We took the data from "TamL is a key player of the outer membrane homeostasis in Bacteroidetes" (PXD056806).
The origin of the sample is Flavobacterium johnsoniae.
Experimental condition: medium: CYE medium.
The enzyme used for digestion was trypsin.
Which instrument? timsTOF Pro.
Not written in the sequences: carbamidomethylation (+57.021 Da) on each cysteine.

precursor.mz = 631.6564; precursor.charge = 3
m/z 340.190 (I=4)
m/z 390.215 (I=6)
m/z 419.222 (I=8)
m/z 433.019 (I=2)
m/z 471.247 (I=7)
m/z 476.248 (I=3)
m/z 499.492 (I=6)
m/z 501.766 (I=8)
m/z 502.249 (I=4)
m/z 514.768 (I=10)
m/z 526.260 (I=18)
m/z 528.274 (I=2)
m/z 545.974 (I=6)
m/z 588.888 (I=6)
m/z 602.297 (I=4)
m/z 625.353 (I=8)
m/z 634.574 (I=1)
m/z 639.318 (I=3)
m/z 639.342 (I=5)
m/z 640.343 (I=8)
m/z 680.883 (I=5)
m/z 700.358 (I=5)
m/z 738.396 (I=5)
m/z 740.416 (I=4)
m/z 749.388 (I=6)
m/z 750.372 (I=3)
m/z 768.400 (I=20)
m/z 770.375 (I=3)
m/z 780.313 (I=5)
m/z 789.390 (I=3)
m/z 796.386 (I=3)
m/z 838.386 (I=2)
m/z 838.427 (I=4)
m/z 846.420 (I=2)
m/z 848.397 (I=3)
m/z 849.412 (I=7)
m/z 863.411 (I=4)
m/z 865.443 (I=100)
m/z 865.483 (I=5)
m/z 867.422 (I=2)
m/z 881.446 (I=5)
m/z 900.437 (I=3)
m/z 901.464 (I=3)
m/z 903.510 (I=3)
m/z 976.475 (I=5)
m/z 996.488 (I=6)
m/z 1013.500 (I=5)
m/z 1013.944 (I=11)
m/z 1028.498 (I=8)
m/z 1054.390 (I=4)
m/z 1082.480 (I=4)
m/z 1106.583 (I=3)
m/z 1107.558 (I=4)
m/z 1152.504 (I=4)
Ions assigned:
526.260,y4
639.342,y5
768.400,y6
865.443,y7
1106.583,y9
390.215,b3
700.358,b5
514.768,b8²⁺
750.372,y6-H2O
976.475,y8-NH3
1107.558,b9-H2O
340.190,int(PEL)
476.248,int(FSLQ)
Likeliest peptide: FNKYFSLQPELTYSR (85%) / FNKYFSLQPEITYSR (15%)
Leucine and isoleucine cannot be told apart here.
Mods: none
Chemical formula: C89H129N21O25
Calculated mass: 1891.9468 Da
Measured neutral mass: 1891.947 Da